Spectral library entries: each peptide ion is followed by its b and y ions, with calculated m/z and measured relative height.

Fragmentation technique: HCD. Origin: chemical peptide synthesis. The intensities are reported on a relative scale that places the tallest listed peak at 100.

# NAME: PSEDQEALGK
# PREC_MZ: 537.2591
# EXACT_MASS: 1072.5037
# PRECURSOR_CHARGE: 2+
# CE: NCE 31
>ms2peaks
147.113, 17 = y1;
185.092, 35 = b2;
204.134, 50 = y2;
314.135, 8 = b3;
317.218, 20 = y3;
388.255, 15 = y4;
429.162, 18 = b4;
488.733, 3 = y9++;
517.298, 8 = y5;
557.220, 6 = b5;
645.357, 16 = y6;
686.263, 9 = b6;
757.300, 14 = b7;
760.384, 24 = y7;
870.384, 7 = b8;
889.426, 44 = y8;
976.458, 100 = y9

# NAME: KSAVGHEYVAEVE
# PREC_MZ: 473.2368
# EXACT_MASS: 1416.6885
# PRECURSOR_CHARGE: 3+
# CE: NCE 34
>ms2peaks
148.060, 100 = y1;
216.134, 1 = b2;
247.129, 13 = y2;
287.171, 1 = b3;
290.664, 2 = b6++;
355.185, 18 = b7++;
386.240, 2 = b4;
436.717, 40 = b8++;
443.261, 1 = b5;
486.251, 33 = b9++;
521.769, 32 = b10++;
580.320, 4 = b6;
586.291, 15 = b11++;
709.363, 8 = b7;
872.426, 8 = b8;
971.495, 5 = b9;
1042.532, 5 = b10;
1171.574, 5 = b11

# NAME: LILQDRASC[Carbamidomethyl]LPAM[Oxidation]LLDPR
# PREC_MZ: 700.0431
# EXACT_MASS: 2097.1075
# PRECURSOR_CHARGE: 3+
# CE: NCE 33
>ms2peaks
175.119, 5 = y1;
227.175, 3 = b2;
272.172, 100 = y2;
380.705, 1 = y6++;
387.199, 1 = y3;
405.745, 1 = b7++;
449.261, 1 = b8++;
464.750, 3 = y8++;
468.318, 1 = b4;
500.283, 2 = y4;
529.277, 1 = b9++;
585.819, 1 = b10++;
613.367, 3 = y5;
634.345, 1 = b11++;
669.864, 1 = b12++;
739.446, 1 = b6;
743.381, 1 = b13++;
758.392, 1 = y13++;
760.402, 3 = y6;
810.483, 1 = b7;
815.906, 1 = y14++;
831.439, 3 = y7;
897.515, 3 = b8;
928.492, 14 = y8;
1041.576, 1 = y9;
1057.546, 8 = b9;
1170.630, 10 = b10;
1338.720, 1 = b12

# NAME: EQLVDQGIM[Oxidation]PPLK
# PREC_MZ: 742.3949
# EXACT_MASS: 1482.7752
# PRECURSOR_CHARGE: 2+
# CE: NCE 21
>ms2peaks
147.113, 11 = y1;
258.108, 22 = b2;
371.193, 23 = b3;
454.302, 69 = y4;
557.302, 8 = y10++;
601.338, 40 = y5;
613.844, 15 = y11++;
713.346, 9 = b6;
771.443, 49 = y7;
899.502, 25 = y8;
1014.529, 100 = y9;
1030.487, 20 = b9;
1113.597, 30 = y10;
1226.681, 29 = y11

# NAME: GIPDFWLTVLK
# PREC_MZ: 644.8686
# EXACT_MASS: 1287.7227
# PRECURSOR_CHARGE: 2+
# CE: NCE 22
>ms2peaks
147.113, 1 = y1;
171.113, 3 = b2;
260.197, 1 = y2;
268.166, 1 = b3;
359.265, 1 = y3;
453.776, 1 = y7++;
460.313, 1 = y4;
530.261, 1 = b5;
559.816, 100 = y9++;
573.397, 1 = y5;
716.340, 1 = b6;
759.476, 1 = y6;
829.424, 1 = b7;
906.545, 2 = y7;
930.472, 1 = b8;
1021.572, 1 = y8;
1029.540, 1 = b9;
1118.625, 10 = y9;
1142.625, 1 = b10

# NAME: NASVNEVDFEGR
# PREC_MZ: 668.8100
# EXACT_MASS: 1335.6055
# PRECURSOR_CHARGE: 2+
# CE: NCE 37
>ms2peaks
175.119, 15 = y1;
186.087, 78 = b2;
232.140, 47 = y2;
273.119, 18 = b3;
361.183, 12 = y3;
372.188, 2 = b4;
483.220, 1 = y8++;
486.231, 1 = b5;
508.251, 83 = y4;
615.273, 1 = b6;
623.278, 56 = y5;
722.347, 55 = y6;
851.389, 32 = y7;
965.432, 100 = y8;
1064.501, 34 = y9;
1151.533, 49 = y10;
1222.570, 1 = y11

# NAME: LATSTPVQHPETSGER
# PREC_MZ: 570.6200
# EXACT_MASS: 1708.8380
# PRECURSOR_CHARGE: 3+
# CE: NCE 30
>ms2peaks
175.119, 3 = y1;
185.128, 30 = b2;
286.176, 7 = b3;
361.183, 1 = y3;
388.183, 8 = y7++;
448.215, 3 = y4;
456.712, 6 = y8++;
474.256, 1 = b5;
520.741, 5 = y9++;
549.263, 5 = y5;
570.276, 11 = y10++;
571.309, 25 = b6;
618.802, 100 = y11++;
669.326, 23 = y12++;
678.305, 2 = y6;
703.849, 3 = b14++;
712.842, 22 = y13++;
763.366, 49 = y14++;
768.370, 4 = b15++;
775.358, 42 = y7;
798.884, 20 = y15++;
912.417, 16 = y8;
1040.476, 6 = y9;
1139.544, 2 = y10;
1236.597, 5 = y11

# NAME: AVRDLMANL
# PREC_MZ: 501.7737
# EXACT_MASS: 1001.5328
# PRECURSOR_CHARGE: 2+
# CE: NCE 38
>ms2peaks
132.102, 42 = y1;
171.113, 9 = b2;
221.624, 4 = b4++;
246.145, 18 = y2;
278.166, 1 = b5++;
327.214, 11 = b3;
442.241, 45 = b4;
555.325, 70 = b5;
686.365, 100 = b6;
757.403, 51 = b7;
832.435, 3 = y7;
871.445, 39 = b8

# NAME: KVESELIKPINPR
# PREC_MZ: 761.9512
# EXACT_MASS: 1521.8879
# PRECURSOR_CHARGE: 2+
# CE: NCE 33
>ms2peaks
175.119, 11 = y1;
228.171, 5 = b2;
272.172, 11 = y2;
357.213, 14 = b3;
386.215, 4 = y3;
573.288, 8 = b5;
583.848, 8 = y10++;
596.352, 100 = y5;
648.370, 31 = y11++;
686.372, 20 = b6;
697.904, 15 = y12++;
724.446, 69 = y6;
799.456, 24 = b7;
837.531, 51 = y7;
927.551, 8 = b8;
950.615, 34 = y8;
1079.657, 15 = y9;
1166.689, 30 = y10;
1295.732, 28 = y11;
1394.800, 8 = y12

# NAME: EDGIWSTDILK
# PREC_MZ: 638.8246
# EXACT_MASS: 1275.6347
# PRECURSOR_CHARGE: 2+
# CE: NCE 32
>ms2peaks
147.113, 10 = y1;
245.077, 7 = b2;
260.197, 12 = y2;
302.098, 29 = b3;
373.281, 6 = y3;
415.182, 5 = b4;
431.737, 2 = y7++;
488.308, 5 = y4;
589.356, 10 = y5;
601.262, 2 = b5;
676.388, 49 = y6;
862.467, 100 = y7;
975.551, 4 = y8;
1032.572, 13 = y9;
1130.536, 1 = b10;
1147.599, 2 = y10